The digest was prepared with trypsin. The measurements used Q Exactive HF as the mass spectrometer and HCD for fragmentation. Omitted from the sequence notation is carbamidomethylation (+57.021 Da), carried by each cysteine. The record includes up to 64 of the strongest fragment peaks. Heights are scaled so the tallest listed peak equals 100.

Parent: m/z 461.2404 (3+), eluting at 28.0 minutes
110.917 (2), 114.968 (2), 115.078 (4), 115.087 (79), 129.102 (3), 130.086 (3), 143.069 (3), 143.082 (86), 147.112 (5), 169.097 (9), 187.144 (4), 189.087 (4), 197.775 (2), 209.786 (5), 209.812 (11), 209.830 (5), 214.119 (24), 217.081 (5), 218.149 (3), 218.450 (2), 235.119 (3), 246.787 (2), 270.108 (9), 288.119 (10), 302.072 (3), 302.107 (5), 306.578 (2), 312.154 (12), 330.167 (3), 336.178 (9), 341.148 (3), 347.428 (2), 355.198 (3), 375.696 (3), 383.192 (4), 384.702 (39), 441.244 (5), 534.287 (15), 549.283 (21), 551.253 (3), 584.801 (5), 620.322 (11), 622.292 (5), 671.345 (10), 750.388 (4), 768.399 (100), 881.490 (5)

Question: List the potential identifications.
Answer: AAAAN[Deamidated]TIPHSTGAAK (prob. 0.95)

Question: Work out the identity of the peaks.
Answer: a2 = 115.087; y1-H2O = 129.102; y1-NH3 = 130.086; b2 = 143.082; y1 = 147.112; int ST = 189.087; b3 = 214.119; int N[Deamidated]T = 217.081; y2 = 218.149; int PH = 235.119; int AN[Deamidated]T-H2O = 270.108; int AN[Deamidated]T = 288.119; int N[Deamidated]TI-H2O = 312.154; int N[Deamidated]TI = 330.167; y7^2+ = 336.178; y8-H2O^2+ = 375.696; y8^2+ = 384.702; y9^2+ = 441.244; y6 = 534.287; y11^2+ = 549.283; int PHSTGA = 551.253; y12^2+ = 584.801; y13^2+ = 620.322; y7 = 671.345; y8-H2O = 750.388; y8 = 768.399; y9 = 881.490

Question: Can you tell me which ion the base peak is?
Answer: m/z 768.399 represents y8, namely the last 8 residues (PHSTGAAK), charge 1+.

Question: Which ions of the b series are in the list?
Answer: b2 and b3.

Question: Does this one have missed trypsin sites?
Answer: Missed sites: 0.